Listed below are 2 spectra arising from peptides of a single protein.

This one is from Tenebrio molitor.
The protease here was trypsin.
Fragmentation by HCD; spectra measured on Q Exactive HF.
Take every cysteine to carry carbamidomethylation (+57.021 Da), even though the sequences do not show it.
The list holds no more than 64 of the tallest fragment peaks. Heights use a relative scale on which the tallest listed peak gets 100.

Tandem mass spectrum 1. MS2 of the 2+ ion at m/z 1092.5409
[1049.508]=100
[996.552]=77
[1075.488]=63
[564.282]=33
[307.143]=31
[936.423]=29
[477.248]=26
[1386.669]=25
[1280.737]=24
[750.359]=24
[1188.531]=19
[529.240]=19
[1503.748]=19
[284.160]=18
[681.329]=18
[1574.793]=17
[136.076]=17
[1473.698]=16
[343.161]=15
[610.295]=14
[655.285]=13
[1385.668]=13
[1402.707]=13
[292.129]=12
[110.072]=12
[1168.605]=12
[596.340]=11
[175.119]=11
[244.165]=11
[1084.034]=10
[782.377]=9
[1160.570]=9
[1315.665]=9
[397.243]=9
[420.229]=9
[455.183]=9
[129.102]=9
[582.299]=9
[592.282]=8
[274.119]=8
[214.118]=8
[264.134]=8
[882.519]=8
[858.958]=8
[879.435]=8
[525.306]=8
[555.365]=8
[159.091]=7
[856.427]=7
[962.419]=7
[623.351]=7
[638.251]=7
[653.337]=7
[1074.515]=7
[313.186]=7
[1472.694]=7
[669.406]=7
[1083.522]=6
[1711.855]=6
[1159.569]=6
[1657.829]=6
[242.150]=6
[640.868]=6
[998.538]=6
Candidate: GGVATSHATSFGDPYLSTLFR, probability 99%
Annotated peaks: immonium H (110.072), immonium Y (136.076), y1 (175.119), b3 (214.118), int. SFG-18 (274.119), int. SFG (292.129), a7 (582.299), b7-18 (592.282), b7 (610.295), y5 (623.351), a8 (653.337), b8 (681.329), b9 (782.377), y15^2 (856.427), y8 (996.552), precursor-18^2 (1083.522), precursor-17^2 (1084.034), y10 (1168.605), b13 (1188.531), y11 (1315.665), y12-17 (1385.668), y12 (1402.707), y13 (1503.748), y14 (1574.793), y15 (1711.855)
Apparently also in the isolation window: SPVLQALSPEPSEEICSLPK [z=2] - y2 (244.165), b3 (284.160), b4 (397.243), b5 (525.306), b6 (596.340), y10 (1159.569), y13 (1472.694)

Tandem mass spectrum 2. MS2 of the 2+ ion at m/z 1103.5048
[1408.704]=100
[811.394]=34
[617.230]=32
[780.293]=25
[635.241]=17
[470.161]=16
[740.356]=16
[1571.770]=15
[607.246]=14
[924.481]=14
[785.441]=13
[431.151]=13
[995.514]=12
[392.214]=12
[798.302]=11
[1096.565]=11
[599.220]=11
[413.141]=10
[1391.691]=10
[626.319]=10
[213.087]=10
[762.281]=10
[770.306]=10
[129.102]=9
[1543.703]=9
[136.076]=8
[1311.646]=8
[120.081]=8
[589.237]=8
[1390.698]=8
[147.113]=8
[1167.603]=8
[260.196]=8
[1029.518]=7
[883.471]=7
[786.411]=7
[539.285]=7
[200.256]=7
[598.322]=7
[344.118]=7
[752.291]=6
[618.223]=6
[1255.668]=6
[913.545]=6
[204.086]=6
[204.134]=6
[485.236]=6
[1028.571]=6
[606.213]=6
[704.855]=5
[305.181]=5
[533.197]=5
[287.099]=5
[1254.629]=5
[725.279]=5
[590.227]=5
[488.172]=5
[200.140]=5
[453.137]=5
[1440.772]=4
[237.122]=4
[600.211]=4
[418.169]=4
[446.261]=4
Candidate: SGGGGDGFYPGSATAIANSFSTGK, probability 99%
Annotated peaks: immonium F (120.081), y1-18 (129.102), immonium Y (136.076), y1 (147.113), y2 (204.134), int. GGGD (287.099), y3 (305.181), y4 (392.214), b6-18 (413.141), b6 (431.151), b7-18 (470.161), int. PGSATA (485.236), b7 (488.172), y5 (539.285), a8 (607.246), b8-18 (617.230), y6 (626.319), b8 (635.241), y15^2 (704.855), y7 (740.356), a9 (770.306), b9-18 (780.293), b9 (798.302), y8 (811.394), y9 (924.481), y10 (995.514), y11 (1096.565), y12 (1167.603), y13 (1254.629), y14 (1311.646), y15-18 (1390.698), y15-18 isotope (1391.691), y15 (1408.704), y16 (1571.770)

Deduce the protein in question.
Fibronectin type-III domain-containing protein (GEV33_000403, A0A8J6LH00).